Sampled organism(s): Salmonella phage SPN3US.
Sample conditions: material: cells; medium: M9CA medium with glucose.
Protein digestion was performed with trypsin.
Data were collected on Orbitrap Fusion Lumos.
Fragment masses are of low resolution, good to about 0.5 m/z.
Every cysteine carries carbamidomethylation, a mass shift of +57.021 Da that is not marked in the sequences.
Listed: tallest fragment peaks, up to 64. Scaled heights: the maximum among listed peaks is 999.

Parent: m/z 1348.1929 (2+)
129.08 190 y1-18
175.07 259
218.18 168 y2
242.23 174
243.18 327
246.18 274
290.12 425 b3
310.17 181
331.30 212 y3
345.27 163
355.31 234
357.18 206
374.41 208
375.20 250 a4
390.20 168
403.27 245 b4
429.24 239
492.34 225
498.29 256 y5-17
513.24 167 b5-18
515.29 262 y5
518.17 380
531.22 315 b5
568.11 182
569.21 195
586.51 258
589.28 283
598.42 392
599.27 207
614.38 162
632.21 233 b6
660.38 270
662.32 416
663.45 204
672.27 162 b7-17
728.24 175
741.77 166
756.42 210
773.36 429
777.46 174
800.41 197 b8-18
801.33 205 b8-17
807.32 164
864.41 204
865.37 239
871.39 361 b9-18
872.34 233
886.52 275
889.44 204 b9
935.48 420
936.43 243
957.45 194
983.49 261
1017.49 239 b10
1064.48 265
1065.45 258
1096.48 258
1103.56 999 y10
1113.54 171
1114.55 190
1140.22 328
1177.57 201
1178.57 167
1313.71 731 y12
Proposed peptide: AAM(+15.99)LQTGEAQFAFPIPYEQAALLAK, high
Mods: oxidation on M3; Formula: C124H191N29O36S; Calculated mass: 2694.3727 Da; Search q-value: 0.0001; Measured neutral mass: 2694.371 Da